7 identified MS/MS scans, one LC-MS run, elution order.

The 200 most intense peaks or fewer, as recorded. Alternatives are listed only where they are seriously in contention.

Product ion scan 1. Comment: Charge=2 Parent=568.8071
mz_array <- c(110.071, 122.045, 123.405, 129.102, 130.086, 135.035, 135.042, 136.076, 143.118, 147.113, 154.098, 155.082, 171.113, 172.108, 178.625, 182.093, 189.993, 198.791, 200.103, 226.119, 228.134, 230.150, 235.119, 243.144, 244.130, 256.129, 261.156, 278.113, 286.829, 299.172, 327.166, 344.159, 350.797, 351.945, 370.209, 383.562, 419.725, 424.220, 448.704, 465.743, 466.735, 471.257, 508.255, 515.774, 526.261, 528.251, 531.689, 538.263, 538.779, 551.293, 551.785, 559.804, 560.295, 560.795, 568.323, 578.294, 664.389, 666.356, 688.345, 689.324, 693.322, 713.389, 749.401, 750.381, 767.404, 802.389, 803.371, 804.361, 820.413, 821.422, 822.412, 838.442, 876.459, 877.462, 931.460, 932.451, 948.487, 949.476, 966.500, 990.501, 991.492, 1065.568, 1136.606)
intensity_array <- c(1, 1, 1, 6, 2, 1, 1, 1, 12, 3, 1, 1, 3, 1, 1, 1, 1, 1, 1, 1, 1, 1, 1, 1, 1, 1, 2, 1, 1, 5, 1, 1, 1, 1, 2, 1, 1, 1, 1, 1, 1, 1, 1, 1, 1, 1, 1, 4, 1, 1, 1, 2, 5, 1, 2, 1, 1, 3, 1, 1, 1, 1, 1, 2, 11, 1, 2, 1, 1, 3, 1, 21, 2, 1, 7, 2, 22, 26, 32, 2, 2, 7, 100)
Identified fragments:
129.102 y1-H2O
130.086 y1-NH3
136.076 imm(Y)
143.118 a2
147.113 y1
171.113 b2
172.108 internal QA-CO
200.103 internal QA
228.134 internal VQ
230.150 internal TK
243.144 y2-H2O
244.130 y2-NH3
261.156 y2
278.113 internal NY
299.172 b3
370.209 b4
419.725 y7^2
424.220 y3
471.257 b5
538.263 y4
559.804 precursor-H2O^2
560.295 precursor-NH3^2
560.795 precursor-NH3^2 isotope
666.356 y5
713.389 b7
749.401 y6-H2O
750.381 y6-NH3
767.404 y6
821.422 y7-NH3
838.442 y7
876.459 b8
877.462 b8 isotope
948.487 y8-H2O
949.476 y8-NH3
966.500 y8
990.501 b9
1065.568 y9
1136.606 precursor
Call: AVQATKNYNK (secure)
Modified residues: none
Molecular formula: C49H81N15O16
Monoisotopic mass: 1135.5986 Da
Precursor mass error: +0.9 ppm
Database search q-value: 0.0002
From protein: Dehydrodolichyl diphosphate synthase complex subunit DHDDS (DHDDS, Q86SQ9)
Taxon: Homo sapiens

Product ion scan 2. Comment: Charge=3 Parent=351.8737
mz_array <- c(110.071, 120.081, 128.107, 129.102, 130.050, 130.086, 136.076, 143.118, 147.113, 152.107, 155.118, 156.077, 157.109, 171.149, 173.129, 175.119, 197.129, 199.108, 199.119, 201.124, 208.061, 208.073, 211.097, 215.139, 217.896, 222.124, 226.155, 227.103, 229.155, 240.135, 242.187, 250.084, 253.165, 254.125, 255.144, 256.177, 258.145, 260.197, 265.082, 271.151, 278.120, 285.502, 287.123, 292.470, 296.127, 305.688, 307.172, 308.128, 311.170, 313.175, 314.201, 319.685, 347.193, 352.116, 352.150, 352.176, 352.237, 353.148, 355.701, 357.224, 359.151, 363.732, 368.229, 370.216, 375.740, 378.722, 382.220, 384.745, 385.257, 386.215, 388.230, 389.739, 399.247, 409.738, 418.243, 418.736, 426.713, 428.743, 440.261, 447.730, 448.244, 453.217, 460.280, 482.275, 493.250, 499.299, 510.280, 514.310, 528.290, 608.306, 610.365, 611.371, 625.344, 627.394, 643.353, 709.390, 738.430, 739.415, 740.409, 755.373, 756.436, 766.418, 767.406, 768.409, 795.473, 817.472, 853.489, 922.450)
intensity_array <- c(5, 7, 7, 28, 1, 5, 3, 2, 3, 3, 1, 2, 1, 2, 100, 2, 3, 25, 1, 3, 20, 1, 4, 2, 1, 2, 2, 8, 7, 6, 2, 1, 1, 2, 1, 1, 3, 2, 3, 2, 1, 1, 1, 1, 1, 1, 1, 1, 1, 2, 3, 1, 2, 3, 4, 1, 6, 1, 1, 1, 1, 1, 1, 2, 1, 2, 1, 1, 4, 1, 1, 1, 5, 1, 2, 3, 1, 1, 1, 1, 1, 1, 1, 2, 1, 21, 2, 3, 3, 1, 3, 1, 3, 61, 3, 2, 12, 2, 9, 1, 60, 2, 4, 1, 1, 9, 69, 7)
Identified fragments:
173.129 a2
199.108 internal PE-CO
201.124 b2
227.103 internal PE
229.155 y2
240.135 internal EK-H2O
258.145 internal EK
271.151 internal NR
305.688 y5-NH3^2
314.201 y5^2
368.229 y3-NH3
378.722 y6^2
385.257 y3
399.247 internal KNR
418.243 y7-H2O^2
418.736 y7-NH3^2
482.275 y4-NH3
499.299 y4
528.290 internal EKNR
610.365 y5-NH3
611.371 y5-NH3 isotope
625.344 internal PEKNR
627.394 y5
738.430 y6-H2O
739.415 y6-NH3
756.436 y6
853.489 y7
Call: SIPEKNRPL (secure)
Modified residues: none
Molecular formula: C46H80N14O14
Monoisotopic mass: 1052.5978 Da
Precursor mass error: +1.4 ppm
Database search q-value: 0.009

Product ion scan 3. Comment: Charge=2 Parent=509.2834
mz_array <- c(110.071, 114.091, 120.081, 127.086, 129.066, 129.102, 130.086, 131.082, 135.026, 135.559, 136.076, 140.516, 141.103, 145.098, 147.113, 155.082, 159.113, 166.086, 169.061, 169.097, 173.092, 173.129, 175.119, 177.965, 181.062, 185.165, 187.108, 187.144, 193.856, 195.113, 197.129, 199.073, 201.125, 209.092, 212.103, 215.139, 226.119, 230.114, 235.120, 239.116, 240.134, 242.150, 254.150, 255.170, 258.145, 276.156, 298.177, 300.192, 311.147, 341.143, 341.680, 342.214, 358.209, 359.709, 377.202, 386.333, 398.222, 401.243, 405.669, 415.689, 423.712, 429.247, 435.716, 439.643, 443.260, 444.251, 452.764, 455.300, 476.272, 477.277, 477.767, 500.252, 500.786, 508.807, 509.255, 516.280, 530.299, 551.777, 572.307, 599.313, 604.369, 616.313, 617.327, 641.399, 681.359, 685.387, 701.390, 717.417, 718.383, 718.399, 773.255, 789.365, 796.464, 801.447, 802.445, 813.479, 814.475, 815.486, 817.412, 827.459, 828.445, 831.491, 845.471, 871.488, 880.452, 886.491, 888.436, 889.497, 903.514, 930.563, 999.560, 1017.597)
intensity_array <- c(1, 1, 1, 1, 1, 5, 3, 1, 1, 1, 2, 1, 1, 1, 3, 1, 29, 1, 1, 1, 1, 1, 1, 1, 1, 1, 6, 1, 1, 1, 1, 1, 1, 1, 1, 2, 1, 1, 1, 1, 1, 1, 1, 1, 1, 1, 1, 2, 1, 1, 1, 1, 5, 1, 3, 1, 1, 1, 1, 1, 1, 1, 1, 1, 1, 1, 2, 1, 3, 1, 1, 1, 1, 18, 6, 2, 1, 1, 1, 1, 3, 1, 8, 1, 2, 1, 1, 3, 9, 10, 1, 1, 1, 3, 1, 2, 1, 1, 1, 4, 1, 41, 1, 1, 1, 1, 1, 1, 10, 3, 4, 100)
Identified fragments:
129.102 y1-H2O
130.086 y1-NH3
147.113 y1
159.113 a2
169.097 b2-H2O
187.108 b2
300.192 b3
358.209 y3
401.243 b4
429.247 y4
516.280 y5
599.313 y6-H2O
617.327 y6
Call: SVITTSAPNK (secure)
Modified residues: none
Molecular formula: C43H76N12O16
Monoisotopic mass: 1016.5502 Da
Precursor mass error: +2.0 ppm
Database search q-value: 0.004
From protein: Integrator complex subunit 2 (INTS2, Q9H0H0)
Taxon: Homo sapiens
Apparently also in the isolation window: SVINKVTEK, charge 2, m/z 509.30; its peaks: y2 276.156, y3 377.202, y4 476.272, y5 604.369, b6 641.399, y7 831.491, b8 871.488, y8 930.563

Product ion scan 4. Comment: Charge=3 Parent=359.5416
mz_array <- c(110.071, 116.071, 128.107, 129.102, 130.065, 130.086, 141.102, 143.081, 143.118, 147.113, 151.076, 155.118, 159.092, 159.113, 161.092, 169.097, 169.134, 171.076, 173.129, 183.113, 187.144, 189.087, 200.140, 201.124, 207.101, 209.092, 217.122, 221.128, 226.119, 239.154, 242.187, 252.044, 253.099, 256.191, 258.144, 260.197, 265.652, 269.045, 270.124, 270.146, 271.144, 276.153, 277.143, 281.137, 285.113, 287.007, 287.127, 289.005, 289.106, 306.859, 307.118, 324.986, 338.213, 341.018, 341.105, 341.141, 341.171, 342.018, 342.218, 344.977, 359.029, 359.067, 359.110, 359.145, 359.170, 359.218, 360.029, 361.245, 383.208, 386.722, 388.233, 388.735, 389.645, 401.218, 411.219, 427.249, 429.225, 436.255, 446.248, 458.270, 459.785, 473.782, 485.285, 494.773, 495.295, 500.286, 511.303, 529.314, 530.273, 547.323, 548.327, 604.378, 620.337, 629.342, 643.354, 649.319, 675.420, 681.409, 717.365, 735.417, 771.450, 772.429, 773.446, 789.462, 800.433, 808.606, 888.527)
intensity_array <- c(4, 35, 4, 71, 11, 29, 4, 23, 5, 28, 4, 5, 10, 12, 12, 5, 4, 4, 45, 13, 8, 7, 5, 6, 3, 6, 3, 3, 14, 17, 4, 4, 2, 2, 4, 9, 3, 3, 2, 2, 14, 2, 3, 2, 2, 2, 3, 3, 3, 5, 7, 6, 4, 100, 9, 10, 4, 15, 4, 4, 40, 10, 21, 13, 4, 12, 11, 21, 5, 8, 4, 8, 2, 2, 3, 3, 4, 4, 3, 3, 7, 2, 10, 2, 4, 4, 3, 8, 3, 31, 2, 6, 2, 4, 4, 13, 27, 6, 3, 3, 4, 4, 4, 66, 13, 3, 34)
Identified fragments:
129.102 y1-H2O
130.086 y1-NH3
147.113 y1
159.092 imm(W)
161.092 a2
171.076 b2-H2O
189.087 b2
242.187 y2-H2O
260.197 y2
265.652 b5^2
270.146 b3-H2O
338.213 y5^2
361.245 y3
383.208 internal WTL-H2O
386.722 y6-NH3^2
401.218 internal WTL
429.225 internal NKW
436.255 y7-NH3^2
495.295 y8^2
529.314 y4-H2O
530.273 internal NKWT
547.323 y4
548.327 y4 isotope
675.420 y5
771.450 y6-H2O
772.429 y6-NH3
789.462 y6
888.527 y7
Call: STVNKWTLK (secure)
Modified residues: none
Molecular formula: C49H81N13O14
Monoisotopic mass: 1075.6026 Da
Precursor mass error: +0.3 ppm
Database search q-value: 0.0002
From protein: WD repeat-containing protein 48 (WDR48, Q8TAF3)
Taxon: Homo sapiens

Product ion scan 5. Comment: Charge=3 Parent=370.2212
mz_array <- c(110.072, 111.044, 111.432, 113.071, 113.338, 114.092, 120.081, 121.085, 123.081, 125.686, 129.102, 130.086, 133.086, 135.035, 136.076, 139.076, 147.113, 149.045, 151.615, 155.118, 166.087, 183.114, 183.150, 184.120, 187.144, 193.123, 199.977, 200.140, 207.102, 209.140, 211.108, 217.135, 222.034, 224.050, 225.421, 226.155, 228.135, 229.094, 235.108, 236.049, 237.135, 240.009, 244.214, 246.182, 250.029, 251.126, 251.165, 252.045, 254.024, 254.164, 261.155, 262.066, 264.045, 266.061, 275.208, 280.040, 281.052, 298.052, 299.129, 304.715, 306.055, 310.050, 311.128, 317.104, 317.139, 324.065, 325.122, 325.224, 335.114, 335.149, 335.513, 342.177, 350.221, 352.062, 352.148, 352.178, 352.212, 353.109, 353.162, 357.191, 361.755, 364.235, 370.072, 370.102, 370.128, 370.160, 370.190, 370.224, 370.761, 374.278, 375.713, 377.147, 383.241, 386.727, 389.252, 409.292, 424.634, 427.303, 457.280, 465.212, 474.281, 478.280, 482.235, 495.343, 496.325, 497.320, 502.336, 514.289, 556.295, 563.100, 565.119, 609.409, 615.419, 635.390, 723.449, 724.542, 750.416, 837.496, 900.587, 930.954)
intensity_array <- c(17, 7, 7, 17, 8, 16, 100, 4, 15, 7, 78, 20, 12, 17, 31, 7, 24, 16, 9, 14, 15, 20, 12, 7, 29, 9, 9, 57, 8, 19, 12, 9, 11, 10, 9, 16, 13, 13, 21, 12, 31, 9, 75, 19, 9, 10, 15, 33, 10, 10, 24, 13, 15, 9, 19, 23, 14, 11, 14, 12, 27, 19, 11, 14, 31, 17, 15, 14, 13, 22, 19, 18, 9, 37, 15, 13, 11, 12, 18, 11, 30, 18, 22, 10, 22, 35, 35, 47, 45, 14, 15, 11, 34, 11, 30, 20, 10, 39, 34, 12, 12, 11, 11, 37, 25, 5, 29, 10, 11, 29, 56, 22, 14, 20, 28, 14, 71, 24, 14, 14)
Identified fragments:
110.072 imm(H)
129.102 y1-H2O
130.086 y1-NH3
147.113 y1
246.182 y2
370.224 precursor^3
383.241 y3
482.235 b5-H2O
496.325 y4
609.409 y5
723.449 y6
837.496 y7
Call: GTINNLIHVK (probable)
Modified residues: none
Molecular formula: C49H85N15O14
Monoisotopic mass: 1107.6400 Da
Precursor mass error: +1.6 ppm
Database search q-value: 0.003
From protein: 5'-AMP-activated protein kinase subunit beta-2 (PRKAB2, O43741)
Taxon: Homo sapiens

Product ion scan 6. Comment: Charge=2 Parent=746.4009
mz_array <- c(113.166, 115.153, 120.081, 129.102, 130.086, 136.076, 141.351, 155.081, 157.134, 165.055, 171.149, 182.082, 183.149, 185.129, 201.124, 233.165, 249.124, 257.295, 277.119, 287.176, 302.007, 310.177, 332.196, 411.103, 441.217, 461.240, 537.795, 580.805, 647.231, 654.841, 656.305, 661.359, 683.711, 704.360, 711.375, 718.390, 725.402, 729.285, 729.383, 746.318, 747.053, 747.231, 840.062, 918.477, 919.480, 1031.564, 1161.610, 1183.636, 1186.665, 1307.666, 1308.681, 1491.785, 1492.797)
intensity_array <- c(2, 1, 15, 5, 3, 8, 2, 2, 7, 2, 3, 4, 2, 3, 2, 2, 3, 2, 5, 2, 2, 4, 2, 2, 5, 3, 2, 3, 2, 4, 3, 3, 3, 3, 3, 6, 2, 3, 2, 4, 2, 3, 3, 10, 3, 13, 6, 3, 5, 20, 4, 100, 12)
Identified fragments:
120.081 imm(F)
129.102 y1-H2O
130.086 y1-NH3
136.076 imm(Y)
157.134 a2
185.129 b2
310.177 y2
332.196 b3
441.217 y3
461.240 b4
580.805 y9^2
661.359 b6
918.477 y7
919.480 y7 isotope
1031.564 y8
1307.666 y10
1491.785 precursor
1492.797 precursor isotope
Call: ALFEISKYVMYK (secure)
Modified residues: none
Molecular formula: C72H110N14O18S
Monoisotopic mass: 1490.7843 Da
Precursor mass error: +2.0 ppm
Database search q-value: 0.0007
From protein: Caveolin-2 (CAV2, P51636)
Taxon: Homo sapiens

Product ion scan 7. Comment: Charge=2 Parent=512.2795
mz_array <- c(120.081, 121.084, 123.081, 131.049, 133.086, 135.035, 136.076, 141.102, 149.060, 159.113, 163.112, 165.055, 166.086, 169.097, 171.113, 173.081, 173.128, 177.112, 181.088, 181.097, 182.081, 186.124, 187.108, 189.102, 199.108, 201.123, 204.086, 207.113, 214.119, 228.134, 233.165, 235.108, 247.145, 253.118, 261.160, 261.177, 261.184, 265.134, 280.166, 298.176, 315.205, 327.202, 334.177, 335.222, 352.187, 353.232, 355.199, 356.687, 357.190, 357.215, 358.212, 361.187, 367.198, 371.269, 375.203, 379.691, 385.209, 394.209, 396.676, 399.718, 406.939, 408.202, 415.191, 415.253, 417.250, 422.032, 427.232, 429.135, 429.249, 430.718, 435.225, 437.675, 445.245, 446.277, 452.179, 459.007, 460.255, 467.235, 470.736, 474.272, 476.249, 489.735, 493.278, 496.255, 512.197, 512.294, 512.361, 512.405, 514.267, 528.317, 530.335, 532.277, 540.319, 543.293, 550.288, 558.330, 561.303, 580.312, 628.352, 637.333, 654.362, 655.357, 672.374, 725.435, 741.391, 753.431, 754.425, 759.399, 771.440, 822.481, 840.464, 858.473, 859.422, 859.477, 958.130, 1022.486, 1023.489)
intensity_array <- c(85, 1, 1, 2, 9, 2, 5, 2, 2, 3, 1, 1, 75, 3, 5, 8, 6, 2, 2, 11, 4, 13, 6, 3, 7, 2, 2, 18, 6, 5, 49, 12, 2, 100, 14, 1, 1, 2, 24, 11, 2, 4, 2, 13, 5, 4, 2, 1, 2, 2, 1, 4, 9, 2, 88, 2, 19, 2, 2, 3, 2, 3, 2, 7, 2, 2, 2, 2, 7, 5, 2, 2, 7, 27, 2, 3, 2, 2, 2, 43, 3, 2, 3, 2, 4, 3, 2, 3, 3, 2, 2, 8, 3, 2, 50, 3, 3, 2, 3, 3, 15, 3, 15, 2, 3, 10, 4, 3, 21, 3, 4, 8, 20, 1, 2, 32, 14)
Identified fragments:
120.081 imm(F)
121.084 imm(F) isotope
159.113 internal VS-CO
166.086 y1
169.097 internal VS-H2O
171.113 internal PT-CO
173.128 internal TV-CO
181.097 internal PT-H2O
186.124 internal NV-CO
187.108 internal VS
199.108 internal PT
201.123 internal TV
214.119 internal NV
228.134 internal IN
233.165 a2
235.108 y2-H2O
253.118 y2
261.160 b2
280.166 internal VPT-H2O
298.176 internal VPT
327.202 internal INV
334.177 y3-H2O
352.187 y3
357.190 b3-H2O
375.203 b3
385.209 internal PTVS
435.225 y4-H2O
446.277 a4
474.272 b4
532.277 y5-H2O
550.288 y5
654.362 b6-H2O
672.374 b6
753.431 b7-H2O
771.440 b7
840.464 b8-H2O
858.473 b8
859.477 b8 isotope
Call: FINVPTVSF (secure)
Modified residues: none
Molecular formula: C50H74N10O13
Monoisotopic mass: 1022.5437 Da
Precursor mass error: +0.7 ppm
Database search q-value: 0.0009
From protein: Carboxylesterase 3 (CES3, Q6UWW8)
Taxon: Homo sapiens

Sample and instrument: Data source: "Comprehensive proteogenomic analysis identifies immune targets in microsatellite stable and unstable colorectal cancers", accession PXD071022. The sample was obtained from Homo sapiens. Sample conditions: material: primary tumor tissue (colon); clinical group: colorectal adenocarcinoma; extract: HLA class I peptides (W6/32 immunoprecipitation). The peptides were measured without protease digestion. Instrument of acquisition: Orbitrap Ascend.